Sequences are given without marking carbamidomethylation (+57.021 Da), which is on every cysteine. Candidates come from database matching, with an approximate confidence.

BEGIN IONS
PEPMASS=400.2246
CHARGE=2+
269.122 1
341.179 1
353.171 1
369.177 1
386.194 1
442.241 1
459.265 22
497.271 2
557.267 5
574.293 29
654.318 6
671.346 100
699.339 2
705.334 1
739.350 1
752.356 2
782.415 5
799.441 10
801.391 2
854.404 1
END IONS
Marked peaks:
459.265 → y4
574.293 → y5 +D
671.346 → y6 +P
341.179 → b3 +KPD
497.271 → b5 +GV
442.241 → y4-NH3
557.267 → y5-NH3
654.318 → y6-NH3
799.441 → p
369.177 → internal PDGV
Suggested sequence: KPDGVQR (secure)
Molecular formula: C33H58N12O11
Theoretical neutral mass: 798.4348 Da
Bond coverage: 4 of 6
Precursor neutral mass: 798.435 Da
Peptide ends: one end was not made by the enzyme

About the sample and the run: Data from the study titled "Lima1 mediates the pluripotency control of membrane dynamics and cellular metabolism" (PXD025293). Biological source: Mus musculus. The sample: treatment: proximity-dependent biotinylation of Lima1 interactors; extract: anti-biotin antibody enrichment of biotinylated peptides. The peptides result from digestion with trypsin. Recorded on timsTOF Pro. These are deconvoluted peaks, so an ion of higher charge, the precursor included, can appear at its 1+ m/z.